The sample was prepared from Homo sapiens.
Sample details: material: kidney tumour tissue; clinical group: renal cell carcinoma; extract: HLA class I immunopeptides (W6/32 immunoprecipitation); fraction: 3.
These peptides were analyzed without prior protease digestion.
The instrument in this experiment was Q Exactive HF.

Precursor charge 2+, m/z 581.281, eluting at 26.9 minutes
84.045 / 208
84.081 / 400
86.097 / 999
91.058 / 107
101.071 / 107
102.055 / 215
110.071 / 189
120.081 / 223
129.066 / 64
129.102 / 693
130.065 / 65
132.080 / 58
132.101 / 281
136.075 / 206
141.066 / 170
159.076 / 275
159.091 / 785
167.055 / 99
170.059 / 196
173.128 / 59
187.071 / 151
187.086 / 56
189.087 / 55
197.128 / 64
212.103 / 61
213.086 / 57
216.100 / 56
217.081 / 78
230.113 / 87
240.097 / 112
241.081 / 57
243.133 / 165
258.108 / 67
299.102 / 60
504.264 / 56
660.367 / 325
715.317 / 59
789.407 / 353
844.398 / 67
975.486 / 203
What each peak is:
86.097 → Imm-L/I
159.091 → Imm-W
789.407 → y7
660.367 → y6
132.101 → y1
159.076 → a2
102.055 → Imm-E
84.045 → Imm-E-H2O
975.486 → y8
243.133 → y2-H2O
187.071 → b2
217.081 → int SE
715.317 → b6
189.087 → int SE-CO
Assignment: GEWEGRVSEL
Est. probability: 99%
Mods: none | Calculated monoisotopic mass: 1160.5462 Da | Order taken from the database: G1-E2, G5-R6, V7-E9